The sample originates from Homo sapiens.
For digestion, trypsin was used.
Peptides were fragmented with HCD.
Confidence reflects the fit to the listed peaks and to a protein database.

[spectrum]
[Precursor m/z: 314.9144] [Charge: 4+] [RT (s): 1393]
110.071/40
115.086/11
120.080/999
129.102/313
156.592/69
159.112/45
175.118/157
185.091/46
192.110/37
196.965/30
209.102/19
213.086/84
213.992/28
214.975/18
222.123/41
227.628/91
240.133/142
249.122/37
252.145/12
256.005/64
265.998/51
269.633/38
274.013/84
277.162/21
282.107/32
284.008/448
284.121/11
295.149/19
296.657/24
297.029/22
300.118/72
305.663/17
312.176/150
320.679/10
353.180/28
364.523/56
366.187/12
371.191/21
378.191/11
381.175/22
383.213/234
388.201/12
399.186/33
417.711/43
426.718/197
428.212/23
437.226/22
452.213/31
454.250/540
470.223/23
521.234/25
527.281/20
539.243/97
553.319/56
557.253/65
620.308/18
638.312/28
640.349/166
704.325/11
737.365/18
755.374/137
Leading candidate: FEKPDSVAAHR
Confidence: 99%
Explained intensity: 65%
Protein match: Zinc finger protein 692 (ZNF692, Q9BU19)
Protein positions: 457-467
Species: Homo sapiens
Precursor neutral mass: 1255.628 Da
Marked peaks: 120.08: imm(F), 454.25: y4, 383.21: y3, 426.72: y8²⁺, 640.35: y6, 175.12: y1, 312.18: y2, 755.37: y7, 227.63: y4²⁺, 213.09: internal PD, 300.12: internal PDS, 156.59: y2²⁺, 553.32: y5, 185.09: internal PD-CO, 417.71: y8-H2O²⁺, 110.07: imm(H), 192.11: y3²⁺, 249.12: a2, 399.19: internal PDSV, 282.11: internal PDS-H2O, 470.22: internal EKPD, 428.21: internal KPDS, 437.23: y4-NH3, 277.16: y5²⁺, 209.10: internal AH, 295.15: y2-NH3, 737.37: y7-H2O, 366.19: y3-NH3, 378.19: y7²⁺, 704.33: b6, 320.68: y6²⁺